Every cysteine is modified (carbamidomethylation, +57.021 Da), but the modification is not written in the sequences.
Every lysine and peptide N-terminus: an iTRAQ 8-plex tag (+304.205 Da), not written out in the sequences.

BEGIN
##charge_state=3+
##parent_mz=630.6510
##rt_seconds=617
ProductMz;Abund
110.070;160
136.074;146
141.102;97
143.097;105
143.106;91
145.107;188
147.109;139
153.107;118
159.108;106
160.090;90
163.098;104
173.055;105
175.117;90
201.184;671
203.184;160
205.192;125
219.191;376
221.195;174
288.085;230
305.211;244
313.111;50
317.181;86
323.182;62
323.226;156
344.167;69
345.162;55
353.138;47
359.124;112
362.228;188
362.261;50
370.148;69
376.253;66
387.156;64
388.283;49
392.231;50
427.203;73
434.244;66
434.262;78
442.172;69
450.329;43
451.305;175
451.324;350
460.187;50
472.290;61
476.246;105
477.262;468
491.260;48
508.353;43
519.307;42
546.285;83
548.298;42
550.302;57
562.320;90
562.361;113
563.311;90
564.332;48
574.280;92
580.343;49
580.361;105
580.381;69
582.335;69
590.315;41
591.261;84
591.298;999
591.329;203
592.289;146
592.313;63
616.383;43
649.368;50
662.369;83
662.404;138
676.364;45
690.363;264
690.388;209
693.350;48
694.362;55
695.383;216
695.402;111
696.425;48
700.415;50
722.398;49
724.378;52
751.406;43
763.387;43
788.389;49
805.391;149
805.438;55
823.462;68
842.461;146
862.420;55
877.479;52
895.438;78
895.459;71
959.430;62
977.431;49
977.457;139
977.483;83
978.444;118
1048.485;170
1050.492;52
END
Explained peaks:
- y1, 451.324
- y2, 580.361
- y3, 695.383
- y4, 842.461
- b1, 362.228
- b2, 477.262
- b3, 591.298
- b4, 690.363
- b5, 805.391
- b6, 862.420
- b7, 977.457
- b8, 1048.485
- y2-H2O, 562.361
- b3-NH3, 574.280
- b7-H2O, 959.430
- a3, 563.311
- int. N[+0.9840]GD, 288.085
- whole tag, 305.211
Suggested sequence: GDNVN[+0.9840]GDAFDEK, 0.98
Modifications: deamidation on N5
Theoretical neutral mass: 1888.9264 Da
Cleavages seen: 11 of 11
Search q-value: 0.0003
Residues whose order the peaks leave open: none

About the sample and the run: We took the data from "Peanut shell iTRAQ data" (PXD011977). Taxonomy: Arachis hypogaea. Sample details: run type: fraction series; material: shell; extract: high-pH reversed-phase peptide fraction; itraq channels: mixed treatment conditions. Enzymatic digestion was performed using trypsin. Which instrument? TripleTOF 5600.